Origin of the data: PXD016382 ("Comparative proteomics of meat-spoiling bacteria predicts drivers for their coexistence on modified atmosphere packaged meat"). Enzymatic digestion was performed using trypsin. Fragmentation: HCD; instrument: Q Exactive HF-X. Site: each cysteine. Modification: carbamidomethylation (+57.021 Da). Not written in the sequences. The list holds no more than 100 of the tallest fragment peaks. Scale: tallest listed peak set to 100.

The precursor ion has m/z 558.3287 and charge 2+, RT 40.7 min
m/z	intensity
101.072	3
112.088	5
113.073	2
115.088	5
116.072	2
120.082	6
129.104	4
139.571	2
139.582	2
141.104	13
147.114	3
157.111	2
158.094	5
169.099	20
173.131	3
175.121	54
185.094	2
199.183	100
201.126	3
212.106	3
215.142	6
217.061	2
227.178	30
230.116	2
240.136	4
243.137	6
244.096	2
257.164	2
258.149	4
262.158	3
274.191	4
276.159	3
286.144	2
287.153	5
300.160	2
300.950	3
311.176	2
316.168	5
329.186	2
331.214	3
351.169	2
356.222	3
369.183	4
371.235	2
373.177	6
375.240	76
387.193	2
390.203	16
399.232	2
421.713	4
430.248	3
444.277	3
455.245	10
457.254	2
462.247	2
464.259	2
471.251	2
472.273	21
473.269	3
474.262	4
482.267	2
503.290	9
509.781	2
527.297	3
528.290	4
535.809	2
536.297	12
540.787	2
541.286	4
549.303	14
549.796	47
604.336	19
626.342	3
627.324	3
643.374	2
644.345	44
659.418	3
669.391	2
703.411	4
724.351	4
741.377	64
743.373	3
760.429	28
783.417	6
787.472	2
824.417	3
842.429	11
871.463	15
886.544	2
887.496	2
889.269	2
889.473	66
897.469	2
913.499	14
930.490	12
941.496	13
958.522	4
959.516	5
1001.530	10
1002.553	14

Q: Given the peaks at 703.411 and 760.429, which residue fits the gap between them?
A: That is a gap of 57.018, so it matches glycine (G) (residue mass 57.021).

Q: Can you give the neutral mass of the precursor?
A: Computed: 1114.643 Da. Method: (m/z − 1.00728) × 2.

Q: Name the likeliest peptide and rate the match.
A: IIEGVTLNEK, probability 99%

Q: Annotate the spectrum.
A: y1-H2O = 129.104, y1 = 147.114, a2 = 199.183, b2 = 227.178, y2-H2O = 258.149, y2 = 276.159, internal EGV = 286.144, internal IEG = 300.160, internal TLN-H2O = 311.176, internal TLN = 329.186, b3 = 356.222, internal GVTL = 371.235, y3-NH3 = 373.177, internal EGVT = 387.193, y3 = 390.203, internal IEGV = 399.232, y4 = 503.290, y5 = 604.336, y6 = 703.411, y7 = 760.429, y8-H2O = 871.463, y8 = 889.473, y9 = 1002.553

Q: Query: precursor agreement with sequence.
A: The deviation from the calculated m/z of 558.3190 is +17.4 ppm.

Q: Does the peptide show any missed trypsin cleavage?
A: No site was missed.